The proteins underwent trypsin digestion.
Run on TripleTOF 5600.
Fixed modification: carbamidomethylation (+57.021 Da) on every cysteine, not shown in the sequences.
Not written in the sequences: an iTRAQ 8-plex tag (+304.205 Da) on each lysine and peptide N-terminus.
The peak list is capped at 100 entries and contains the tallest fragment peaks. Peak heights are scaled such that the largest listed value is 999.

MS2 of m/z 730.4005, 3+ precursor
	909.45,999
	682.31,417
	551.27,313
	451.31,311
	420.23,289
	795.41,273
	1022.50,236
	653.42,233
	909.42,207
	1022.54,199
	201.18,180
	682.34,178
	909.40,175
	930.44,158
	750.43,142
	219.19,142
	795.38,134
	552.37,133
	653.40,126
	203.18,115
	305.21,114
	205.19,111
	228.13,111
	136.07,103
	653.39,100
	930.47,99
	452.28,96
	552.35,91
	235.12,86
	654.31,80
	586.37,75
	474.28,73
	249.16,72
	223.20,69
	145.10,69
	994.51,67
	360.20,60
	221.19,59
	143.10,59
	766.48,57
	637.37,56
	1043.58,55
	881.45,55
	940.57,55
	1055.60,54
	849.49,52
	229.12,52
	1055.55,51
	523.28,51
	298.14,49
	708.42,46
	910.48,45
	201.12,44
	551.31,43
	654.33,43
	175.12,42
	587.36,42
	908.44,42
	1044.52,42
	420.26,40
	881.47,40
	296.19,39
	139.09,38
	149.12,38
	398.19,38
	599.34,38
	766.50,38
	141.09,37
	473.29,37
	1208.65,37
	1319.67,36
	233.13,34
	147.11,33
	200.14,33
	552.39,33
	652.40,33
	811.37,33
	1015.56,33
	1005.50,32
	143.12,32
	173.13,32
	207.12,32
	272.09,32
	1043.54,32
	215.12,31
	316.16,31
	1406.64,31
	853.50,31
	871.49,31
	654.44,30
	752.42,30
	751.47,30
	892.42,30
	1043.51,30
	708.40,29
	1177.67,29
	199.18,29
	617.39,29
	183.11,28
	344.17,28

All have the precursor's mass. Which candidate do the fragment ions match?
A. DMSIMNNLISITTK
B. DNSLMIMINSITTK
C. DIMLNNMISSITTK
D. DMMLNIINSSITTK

Candidate D, DMMLNIINSSITTK. Matches (b and y ions) = 6 for A, 5 for B, 6 for C and 11 for D.

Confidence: confident
Peak labels:
- b1, 420.23
- y1, 451.31
- a2, 523.28
- b2, 551.27
- y2, 552.37
- y3, 653.42
- a3, 654.33
- b3, 682.31
- y4, 766.50
- b4, 795.41
- a5, 881.45
- b5-NH3, 892.42
- b5, 909.45
- y6, 940.57
- b6-NH3, 1005.50
- b6, 1022.54
- b9-NH3, 1319.67